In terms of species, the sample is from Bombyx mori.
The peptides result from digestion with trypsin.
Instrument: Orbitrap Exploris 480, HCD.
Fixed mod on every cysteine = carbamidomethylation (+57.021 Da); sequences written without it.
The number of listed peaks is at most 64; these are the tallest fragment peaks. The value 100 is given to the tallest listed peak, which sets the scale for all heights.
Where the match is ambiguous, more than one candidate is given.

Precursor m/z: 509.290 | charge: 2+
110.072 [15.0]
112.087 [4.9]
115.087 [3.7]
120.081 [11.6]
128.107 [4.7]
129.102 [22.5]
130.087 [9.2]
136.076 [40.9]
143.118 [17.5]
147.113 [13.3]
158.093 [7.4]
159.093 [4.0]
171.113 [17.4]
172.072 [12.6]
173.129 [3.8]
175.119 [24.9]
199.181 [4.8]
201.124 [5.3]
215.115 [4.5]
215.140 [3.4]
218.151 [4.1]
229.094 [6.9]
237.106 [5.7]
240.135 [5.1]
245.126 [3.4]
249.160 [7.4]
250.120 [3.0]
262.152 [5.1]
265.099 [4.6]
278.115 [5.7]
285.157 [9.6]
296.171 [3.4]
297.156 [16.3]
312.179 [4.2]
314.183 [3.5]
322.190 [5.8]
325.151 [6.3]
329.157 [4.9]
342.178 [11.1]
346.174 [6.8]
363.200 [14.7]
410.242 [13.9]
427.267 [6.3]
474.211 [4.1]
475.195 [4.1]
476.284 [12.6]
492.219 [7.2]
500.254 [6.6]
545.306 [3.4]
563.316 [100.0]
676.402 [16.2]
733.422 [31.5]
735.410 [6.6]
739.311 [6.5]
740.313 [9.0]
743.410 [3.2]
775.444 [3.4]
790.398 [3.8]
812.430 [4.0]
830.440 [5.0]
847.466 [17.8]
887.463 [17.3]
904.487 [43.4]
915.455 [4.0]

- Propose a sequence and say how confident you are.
  LGNGISITSR
ID confidence: 99%
Other contenders: nothing close

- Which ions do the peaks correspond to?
  175.12 y1 | 262.15 y2 | 363.20 y3 | 476.28 y4 | 563.32 y5 | 676.40 y6 | 733.42 y7 | 847.47 y8 | 904.49 y9 | 171.11 b2 | 285.16 b3 | 342.18 b4 | 158.09 y1-NH3 | 245.13 y2-NH3 | 346.17 y3-NH3 | 545.31 y5-H2O | 830.44 y8-NH3 | 887.46 y9-NH3 | 325.15 b4-NH3 | 143.12 a2 | 314.18 a4 | 172.07 internal-GN | 173.13 internal-IS-CO | 201.12 internal-IS | 215.14 internal-IT | 229.09 internal-GNG | 112.09 immonium R-NH3

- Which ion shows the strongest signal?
  What appears at m/z 563.316 is y5, namely the last 5 residues (SITSR), charge 1+.